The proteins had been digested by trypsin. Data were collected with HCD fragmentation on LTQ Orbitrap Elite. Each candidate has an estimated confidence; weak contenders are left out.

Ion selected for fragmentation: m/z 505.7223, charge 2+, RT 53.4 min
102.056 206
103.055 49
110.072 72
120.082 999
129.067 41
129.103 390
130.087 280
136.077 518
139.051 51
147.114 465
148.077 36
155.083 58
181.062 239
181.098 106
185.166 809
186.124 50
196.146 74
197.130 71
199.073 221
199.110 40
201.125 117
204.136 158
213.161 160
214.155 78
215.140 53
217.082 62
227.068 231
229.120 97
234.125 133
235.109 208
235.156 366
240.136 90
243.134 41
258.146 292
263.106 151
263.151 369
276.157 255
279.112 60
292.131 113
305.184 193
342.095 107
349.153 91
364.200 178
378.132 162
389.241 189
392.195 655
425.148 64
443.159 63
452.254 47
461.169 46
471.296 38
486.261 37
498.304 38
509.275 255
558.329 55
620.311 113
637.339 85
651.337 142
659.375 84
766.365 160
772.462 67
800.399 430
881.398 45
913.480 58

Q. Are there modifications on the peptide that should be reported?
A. Negative.

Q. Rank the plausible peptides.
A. EDDFDLEK
ID confidence: firm, 99%

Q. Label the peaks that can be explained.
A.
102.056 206 a1+
103.055 49 ?
110.072 72 ?
120.082 999 Imm-F
129.067 41 ?
129.103 390 y1-H2O+
130.087 280 y1-NH3+
136.077 518 ?
139.051 51 ?
147.114 465 y1+
148.077 36 ?
155.083 58 ?
181.062 239 ?
181.098 106 ?
185.166 809 ?
186.124 50 ?
196.146 74 ?
197.130 71 ?
199.073 221 ?
199.110 40 ?
201.125 117 ?
204.136 158 ?
213.161 160 ?
214.155 78 ?
215.140 53 ?
217.082 62 a2+
227.068 231 b2-H2O+
229.120 97 ?
234.125 133 ?
235.109 208 ?
235.156 366 ?
240.136 90 ?
243.134 41 ?
258.146 292 y2-H2O+
263.106 151 ?
263.151 369 ?
276.157 255 y2+
279.112 60 ?
292.131 113 ?
305.184 193 ?
342.095 107 b3-H2O+
349.153 91 ?
364.200 178 ?
378.132 162 int DDF
389.241 189 y3+
392.195 655 ?
425.148 64 ?
443.159 63 ?
452.254 47 ?
461.169 46 ?
471.296 38 ?
486.261 37 y4-H2O+
498.304 38 ?
509.275 255 ?
558.329 55 ?
620.311 113 ?
637.339 85 ?
651.337 142 y5+
659.375 84 ?
766.365 160 y6+
772.462 67 ?
800.399 430 ?
881.398 45 y7+
913.480 58 ?

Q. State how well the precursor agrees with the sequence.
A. theoretical_mz=505.7193; error=+6.0 ppm.

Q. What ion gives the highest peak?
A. Identity of m/z 120.082: Imm-F - the immonium ion of phenylalanine.

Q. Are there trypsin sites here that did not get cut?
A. None.